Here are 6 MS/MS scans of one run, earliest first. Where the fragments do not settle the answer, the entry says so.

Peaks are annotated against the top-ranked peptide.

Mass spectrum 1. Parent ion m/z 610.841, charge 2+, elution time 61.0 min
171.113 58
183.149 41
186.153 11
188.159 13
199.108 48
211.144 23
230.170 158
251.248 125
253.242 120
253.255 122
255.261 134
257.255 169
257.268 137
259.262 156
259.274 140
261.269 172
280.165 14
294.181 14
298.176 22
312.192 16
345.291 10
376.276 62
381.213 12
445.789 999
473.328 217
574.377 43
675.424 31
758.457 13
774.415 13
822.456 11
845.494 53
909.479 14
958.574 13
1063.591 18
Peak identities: y1 +K(+229.16) 376.28, y2 +P 473.33, y3 +T 574.38, y4 +T 675.42, y5 +M(+15.99) 822.46, b2 +TP 199.11, b3 +L 312.19, y5-CH4SO 758.46, y6-CH4SO 845.49, y7-CH4SO 958.57, b3-H2O 294.18, b4-H2O 381.21, a2 171.11, intact tag 230.17
Proposed peptide: TPLSM(+15.99)TTPK(+229.16) (confident, 99%)
Chemical formula: C50[13C]4H94N11[15N]O17S; Monoisotopic mass: 1219.6685 Da; Share of listed intensity explained: 23%; Cleavages seen: 7 of 8; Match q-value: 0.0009; Source protein: Obscurin-RhoGEF (MGAL_10B050380, A0A8B6D3Z8); Taxon: Mytilus galloprovincialis

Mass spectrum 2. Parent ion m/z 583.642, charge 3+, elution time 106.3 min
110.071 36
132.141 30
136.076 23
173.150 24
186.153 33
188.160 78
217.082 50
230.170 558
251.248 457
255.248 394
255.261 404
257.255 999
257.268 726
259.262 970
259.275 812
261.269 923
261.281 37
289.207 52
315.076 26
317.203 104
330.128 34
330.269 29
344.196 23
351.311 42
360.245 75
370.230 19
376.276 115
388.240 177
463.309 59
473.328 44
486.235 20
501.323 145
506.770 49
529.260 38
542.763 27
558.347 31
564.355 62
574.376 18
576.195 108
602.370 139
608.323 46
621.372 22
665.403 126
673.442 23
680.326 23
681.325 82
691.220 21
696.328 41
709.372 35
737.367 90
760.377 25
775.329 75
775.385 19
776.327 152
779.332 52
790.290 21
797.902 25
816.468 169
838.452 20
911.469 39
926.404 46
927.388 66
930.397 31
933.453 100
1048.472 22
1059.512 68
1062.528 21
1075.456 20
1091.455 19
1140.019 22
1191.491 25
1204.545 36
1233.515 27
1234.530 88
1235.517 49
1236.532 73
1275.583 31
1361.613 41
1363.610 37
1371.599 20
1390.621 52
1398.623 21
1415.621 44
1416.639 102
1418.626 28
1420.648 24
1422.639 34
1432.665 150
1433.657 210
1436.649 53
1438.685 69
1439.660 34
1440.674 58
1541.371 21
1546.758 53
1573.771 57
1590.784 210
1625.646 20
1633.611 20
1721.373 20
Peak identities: y1 +K(+229.16) 376.28, y2 +S 463.31, y3 +T 564.36, y4 +T 665.40, y6 +MD 911.47, y7 +D(+21.98) 1048.47, b1 +(+229.16)-S 317.20, b2 +A 388.24, b3 +L 501.32, b4 +T 602.37, b6 +VD(+21.98) 838.45, b2-H2O 370.23, a1 289.21, a2 360.25, a3 473.33, a4 574.38, intact tag 230.17
Proposed peptide: (+229.16)-SALTVDMDTTSK(+229.16) and a sodium ion in place of a proton (+21.982 Da), position not fixed by the fragments (possible, 40%); or other (possible, 60%)

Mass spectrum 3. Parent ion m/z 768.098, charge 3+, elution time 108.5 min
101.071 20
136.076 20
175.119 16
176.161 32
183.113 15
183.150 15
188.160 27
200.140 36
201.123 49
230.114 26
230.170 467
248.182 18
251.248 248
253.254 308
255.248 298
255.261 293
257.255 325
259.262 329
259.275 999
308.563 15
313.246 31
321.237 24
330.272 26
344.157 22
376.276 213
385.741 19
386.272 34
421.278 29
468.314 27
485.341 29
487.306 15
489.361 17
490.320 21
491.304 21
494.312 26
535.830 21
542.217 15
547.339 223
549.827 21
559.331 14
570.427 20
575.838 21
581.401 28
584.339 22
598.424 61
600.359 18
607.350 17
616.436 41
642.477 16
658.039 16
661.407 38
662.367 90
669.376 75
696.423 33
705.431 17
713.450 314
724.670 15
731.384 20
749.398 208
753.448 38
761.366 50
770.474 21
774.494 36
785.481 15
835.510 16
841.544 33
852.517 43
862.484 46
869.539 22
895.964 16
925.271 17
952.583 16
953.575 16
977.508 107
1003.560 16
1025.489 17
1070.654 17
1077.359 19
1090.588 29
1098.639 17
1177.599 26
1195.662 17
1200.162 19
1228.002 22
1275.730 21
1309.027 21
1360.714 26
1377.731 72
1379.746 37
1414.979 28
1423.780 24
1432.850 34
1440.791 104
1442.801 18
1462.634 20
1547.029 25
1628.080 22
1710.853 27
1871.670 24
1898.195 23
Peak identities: y1 +K(+229.16) 376.28, y2 +N 490.32, y3 +G 547.34, y4 +N(+0.98) 662.37, y5 +S 749.40, y6 +I 862.48, y7 +D 977.51, y8 +L 1090.59, b1 +(+229.16)-R 386.27, b2 +V 485.34, b3 +L 598.42, b4 +N(+0.98) 713.45, b5 +G 770.47, b5^2 385.74, b6 +V 869.54, b8 +TQ 1098.64, b8^2 549.83, b11 +NLD 1440.79, y5-H2O 731.38, b2-NH3 468.31, b3-NH3 581.40, b4-NH3 696.42, b5-NH3 753.45, b6-NH3 852.52, b7-H2O 952.58, b9-NH3 1195.66, b11-NH3 1423.78, a3 570.43, a6 841.54, a8 1070.65, internal-TQN 344.16, imm Q 101.07, intact tag 230.17
Proposed peptide: (+229.16)-RVLN(+0.98)GVTQNLDISN(+0.98)GNK(+229.16) (confident, 99%)
Chemical formula: C92[13C]8H170N26[15N]2O33; Monoisotopic mass: 2301.2694 Da; Share of listed intensity explained: 36%; Cleavages seen: 15 of 16; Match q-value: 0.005; Source protein: Hemicentin (MGAL_10B047027, A0A8B6FU41); Taxon: Mytilus galloprovincialis

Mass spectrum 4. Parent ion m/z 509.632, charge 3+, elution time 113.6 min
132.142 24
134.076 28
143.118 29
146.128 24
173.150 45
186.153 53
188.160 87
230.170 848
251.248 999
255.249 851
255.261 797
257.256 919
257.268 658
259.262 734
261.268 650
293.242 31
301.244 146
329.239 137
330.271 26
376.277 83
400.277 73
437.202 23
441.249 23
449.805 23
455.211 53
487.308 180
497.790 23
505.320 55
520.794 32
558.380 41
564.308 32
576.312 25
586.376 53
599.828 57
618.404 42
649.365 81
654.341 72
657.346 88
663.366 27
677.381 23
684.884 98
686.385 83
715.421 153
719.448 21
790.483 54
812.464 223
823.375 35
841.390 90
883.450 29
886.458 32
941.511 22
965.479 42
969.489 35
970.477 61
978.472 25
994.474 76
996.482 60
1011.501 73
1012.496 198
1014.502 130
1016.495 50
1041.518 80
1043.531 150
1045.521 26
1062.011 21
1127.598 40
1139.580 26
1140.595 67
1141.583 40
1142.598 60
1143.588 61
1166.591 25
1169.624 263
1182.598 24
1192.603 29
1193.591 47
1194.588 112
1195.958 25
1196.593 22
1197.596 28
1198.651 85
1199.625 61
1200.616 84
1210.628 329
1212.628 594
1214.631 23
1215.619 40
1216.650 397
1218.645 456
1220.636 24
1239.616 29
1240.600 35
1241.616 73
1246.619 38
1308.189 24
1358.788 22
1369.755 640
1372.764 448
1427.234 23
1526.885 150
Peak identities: y1 +K(+229.16) 376.28, y2 +E 505.32, y3 +L 618.40, y4 +T 719.45, y5 +A 790.48, y6 +E(+21.98) 941.51, y7^2 +V 520.79, y8 +S 1127.60, y8^2 564.31, y9 +A 1198.65, y9^2 599.83, b1 +(+229.16)-V 329.24, b2 +A 400.28, b3 +S 487.31, b4 +V 586.38, a1 301.24, a4 558.38, precursor 1526.89, intact tag 230.17
Proposed peptide: (+229.16)-VASVEATLEK(+229.16) plus a sodium ion in place of a proton (+21.982 Da), site not determined (possible, 40%); or other (possible, 60%)

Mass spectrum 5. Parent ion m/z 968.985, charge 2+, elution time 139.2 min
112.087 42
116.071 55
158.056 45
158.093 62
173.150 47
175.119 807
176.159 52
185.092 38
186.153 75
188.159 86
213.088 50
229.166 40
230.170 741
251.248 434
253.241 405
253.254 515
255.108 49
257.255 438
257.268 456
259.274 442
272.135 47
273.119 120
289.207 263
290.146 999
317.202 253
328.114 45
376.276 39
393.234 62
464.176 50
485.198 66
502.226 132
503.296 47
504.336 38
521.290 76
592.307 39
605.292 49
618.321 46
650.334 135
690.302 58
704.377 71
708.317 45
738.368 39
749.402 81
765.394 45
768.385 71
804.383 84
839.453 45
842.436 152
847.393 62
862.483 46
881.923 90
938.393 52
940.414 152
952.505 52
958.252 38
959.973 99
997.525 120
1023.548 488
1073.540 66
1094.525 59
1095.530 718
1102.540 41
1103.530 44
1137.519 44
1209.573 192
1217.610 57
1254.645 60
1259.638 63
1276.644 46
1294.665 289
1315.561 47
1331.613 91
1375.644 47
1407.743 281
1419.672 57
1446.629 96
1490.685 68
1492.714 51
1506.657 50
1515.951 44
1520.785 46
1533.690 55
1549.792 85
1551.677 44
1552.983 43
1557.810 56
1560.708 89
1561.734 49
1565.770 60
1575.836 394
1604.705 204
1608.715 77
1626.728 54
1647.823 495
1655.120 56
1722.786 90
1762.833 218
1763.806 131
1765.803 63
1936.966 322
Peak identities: y1 +R 175.12, y2 +D 290.15, y4 +PD 502.23, y7 +NIL 842.44, y11 1276.64, b1 +(+229.16)-S 317.20, b8 1095.53, b9 +N 1209.57, b13 1647.82, y1-NH3 158.09, y2-H2O 272.14, y2-NH3 273.12, y4-NH3 485.20, a1 289.21, precursor-H2O^2 959.97, precursor 1936.97, internal-PDD 328.11, imm R-NH3 112.09, intact tag 230.17
Proposed peptide: (+229.16)-SPSC(+57.02)LLADNILPDDR and a sodium ion in place of a proton (+21.982 Da), position not fixed by the fragments (probable, 90%)
Source protein: Vitellogenin (MGAL_10B083961, A0A8B6F3S5); Taxon: Mytilus galloprovincialis

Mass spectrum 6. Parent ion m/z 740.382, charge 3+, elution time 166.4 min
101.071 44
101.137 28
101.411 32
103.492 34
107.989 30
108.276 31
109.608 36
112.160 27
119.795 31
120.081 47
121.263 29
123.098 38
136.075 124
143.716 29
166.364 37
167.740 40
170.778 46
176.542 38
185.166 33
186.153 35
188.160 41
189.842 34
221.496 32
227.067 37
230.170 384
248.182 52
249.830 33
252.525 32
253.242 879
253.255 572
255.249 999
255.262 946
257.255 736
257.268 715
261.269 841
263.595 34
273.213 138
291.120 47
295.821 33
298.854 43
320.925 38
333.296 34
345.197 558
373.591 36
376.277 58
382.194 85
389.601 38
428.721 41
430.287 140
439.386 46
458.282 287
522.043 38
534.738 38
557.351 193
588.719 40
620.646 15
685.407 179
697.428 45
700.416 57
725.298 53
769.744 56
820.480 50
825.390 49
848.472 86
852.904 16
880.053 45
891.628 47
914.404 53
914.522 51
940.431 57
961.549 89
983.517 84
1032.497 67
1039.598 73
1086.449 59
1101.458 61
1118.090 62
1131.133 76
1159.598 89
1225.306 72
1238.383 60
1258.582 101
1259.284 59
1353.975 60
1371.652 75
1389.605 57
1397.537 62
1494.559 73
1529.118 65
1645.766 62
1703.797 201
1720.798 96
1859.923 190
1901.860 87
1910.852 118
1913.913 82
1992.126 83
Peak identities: y9 1371.65, b1 +(+229.16)-D 345.20, b2 +I 458.28, b3 +V 557.35, b4 +Q 685.41, b5 +Y 848.47, b6 +I 961.55, b11 1859.92, y11-NH3 1645.77, a2 430.29, a5 820.48, imm Q 101.07, imm Y 136.08, intact tag 230.17
Proposed peptide: (+229.16)-DIVQYIC(+57.02)DK(+229.16)EDVIE, carrying a sodium ion in place of a proton (+21.982 Da) at an undetermined site (probable, 90%)
Source protein: Acyl carrier protein (MGAL_10B071797, A0A8B6CIW7); Taxon: Mytilus galloprovincialis

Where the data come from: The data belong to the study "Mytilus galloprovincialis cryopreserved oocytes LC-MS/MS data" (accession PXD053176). The sample is from Mytilus galloprovincialis. The sample: material: oocytes; multiplexed conditions: seawater control, DMSO 1.5 M, ethylene glycol 1.5 M, each cryoprotectant with flash freezing or monitored slow freezing; fraction: 4. The proteins were cleaved with trypsin. The peptides were measured on LTQ Orbitrap Elite.